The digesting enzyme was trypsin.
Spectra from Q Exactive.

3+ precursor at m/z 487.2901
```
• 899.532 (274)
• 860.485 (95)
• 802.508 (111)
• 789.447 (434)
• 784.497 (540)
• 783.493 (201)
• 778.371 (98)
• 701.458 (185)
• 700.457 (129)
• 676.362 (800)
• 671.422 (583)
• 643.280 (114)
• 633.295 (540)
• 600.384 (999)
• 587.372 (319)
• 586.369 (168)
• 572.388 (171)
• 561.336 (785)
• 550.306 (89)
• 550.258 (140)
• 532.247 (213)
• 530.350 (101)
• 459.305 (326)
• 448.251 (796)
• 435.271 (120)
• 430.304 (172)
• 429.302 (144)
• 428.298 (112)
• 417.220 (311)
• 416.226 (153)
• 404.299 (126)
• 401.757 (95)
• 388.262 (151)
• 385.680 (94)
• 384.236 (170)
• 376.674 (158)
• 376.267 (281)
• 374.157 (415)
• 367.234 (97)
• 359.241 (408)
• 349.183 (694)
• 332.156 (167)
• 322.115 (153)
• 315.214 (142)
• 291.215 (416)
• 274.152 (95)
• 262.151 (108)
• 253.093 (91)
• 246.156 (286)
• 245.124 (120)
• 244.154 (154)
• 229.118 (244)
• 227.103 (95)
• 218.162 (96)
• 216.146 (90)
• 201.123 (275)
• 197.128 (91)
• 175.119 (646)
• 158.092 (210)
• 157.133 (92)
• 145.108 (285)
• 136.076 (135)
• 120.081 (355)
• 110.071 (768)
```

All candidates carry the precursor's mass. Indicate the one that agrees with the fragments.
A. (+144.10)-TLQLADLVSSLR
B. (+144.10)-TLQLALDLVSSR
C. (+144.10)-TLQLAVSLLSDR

Candidate B: (+144.10)-TLQLALDLVSSR.

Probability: 99%
Fragment ions: 145.108 cleaved tag, 158.092 y1-NH3, 175.119 y1, 201.123 int(LD-CO), 218.162 a1, 229.118 int(LD), 245.124 y2-NH3, 246.156 b1, 262.151 y2, 332.156 y3-NH3, 349.183 y3, 359.241 b2, 448.251 y4, 459.305 a3, 561.336 y5, 572.388 a4, 600.384 b4, 671.422 b5, 676.362 y6, 789.447 y7, 860.485 y8, 899.532 b7